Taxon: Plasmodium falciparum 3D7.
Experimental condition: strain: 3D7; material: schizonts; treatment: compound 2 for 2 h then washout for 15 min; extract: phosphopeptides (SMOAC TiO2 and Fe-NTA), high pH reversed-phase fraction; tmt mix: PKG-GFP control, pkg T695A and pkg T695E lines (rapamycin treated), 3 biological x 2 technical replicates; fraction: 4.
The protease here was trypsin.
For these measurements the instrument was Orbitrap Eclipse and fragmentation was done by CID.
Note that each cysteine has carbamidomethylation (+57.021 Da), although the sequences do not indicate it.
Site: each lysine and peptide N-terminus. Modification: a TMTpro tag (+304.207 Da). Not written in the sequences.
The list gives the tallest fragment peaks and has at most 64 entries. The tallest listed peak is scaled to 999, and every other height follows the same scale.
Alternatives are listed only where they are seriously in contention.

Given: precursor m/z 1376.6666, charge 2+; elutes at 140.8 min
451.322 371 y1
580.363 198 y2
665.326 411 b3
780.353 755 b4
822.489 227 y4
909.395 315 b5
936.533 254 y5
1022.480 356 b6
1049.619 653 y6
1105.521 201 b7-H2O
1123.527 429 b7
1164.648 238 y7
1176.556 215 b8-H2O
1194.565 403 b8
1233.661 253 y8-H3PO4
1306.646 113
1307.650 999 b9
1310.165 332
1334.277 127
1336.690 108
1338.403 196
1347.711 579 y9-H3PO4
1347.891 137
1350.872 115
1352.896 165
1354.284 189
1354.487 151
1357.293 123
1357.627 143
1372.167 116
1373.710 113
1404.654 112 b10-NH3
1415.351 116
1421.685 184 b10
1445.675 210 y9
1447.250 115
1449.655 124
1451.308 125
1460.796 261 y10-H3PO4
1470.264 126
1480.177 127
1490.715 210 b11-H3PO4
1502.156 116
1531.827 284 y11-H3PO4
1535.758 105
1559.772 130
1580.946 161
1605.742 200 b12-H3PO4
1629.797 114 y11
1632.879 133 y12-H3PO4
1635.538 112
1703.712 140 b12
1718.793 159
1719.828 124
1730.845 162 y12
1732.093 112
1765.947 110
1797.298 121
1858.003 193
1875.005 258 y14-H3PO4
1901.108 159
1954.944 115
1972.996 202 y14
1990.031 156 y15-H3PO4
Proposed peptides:
1. NMDDELTAINS[+79.9663]DLNELEK (confidence 99%)
PTMs: phosphorylation on S11
Precursor error: +0.6 ppm
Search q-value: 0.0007
Protein match: Uncharacterized protein (PF3D7_1023000, Q8IJH5)
Position in protein: 173-190
Protein's organism: Plasmodium falciparum
Measured neutral mass: 2751.319 Da